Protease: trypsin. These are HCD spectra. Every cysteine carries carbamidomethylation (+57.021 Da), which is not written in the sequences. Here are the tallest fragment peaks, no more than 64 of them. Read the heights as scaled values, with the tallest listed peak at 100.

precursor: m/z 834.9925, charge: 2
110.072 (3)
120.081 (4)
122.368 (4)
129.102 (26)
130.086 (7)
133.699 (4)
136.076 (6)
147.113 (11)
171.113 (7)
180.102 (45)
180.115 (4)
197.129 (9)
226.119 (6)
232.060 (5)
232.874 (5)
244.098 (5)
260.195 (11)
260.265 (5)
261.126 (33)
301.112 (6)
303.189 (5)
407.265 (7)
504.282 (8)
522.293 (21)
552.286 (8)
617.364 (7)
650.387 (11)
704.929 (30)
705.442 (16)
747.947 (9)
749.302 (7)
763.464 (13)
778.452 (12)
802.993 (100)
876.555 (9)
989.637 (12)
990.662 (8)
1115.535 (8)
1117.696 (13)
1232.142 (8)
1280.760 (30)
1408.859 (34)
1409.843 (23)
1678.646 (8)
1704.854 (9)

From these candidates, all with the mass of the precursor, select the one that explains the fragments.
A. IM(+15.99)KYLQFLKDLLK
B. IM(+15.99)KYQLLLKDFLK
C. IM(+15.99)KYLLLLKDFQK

B, which is IM(+15.99)KYQLLLKDFLK. Matched b and y ion counts: 10 for A, 15 for B and 8 for C.

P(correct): 99%
Interpreted peaks: 120.081 = imm. F | 129.102 = y1-18 | 130.086 = y1-17 | 136.076 = imm. Y | 147.113 = y1 | 197.129 = b2-64 | 260.195 = y2 | 261.126 = b2 | 407.265 = y3 | 504.282 = y4-18 | 522.293 = y4 | 552.286 = b4 | 650.387 = y5 | 704.929 = y11(2+) | 763.464 = y6 | 778.452 = y12(2+) | 802.993 = precursor-64(2+) | 876.555 = y7 | 989.637 = y8 | 1117.696 = y9 | 1280.760 = y10 | 1408.859 = y11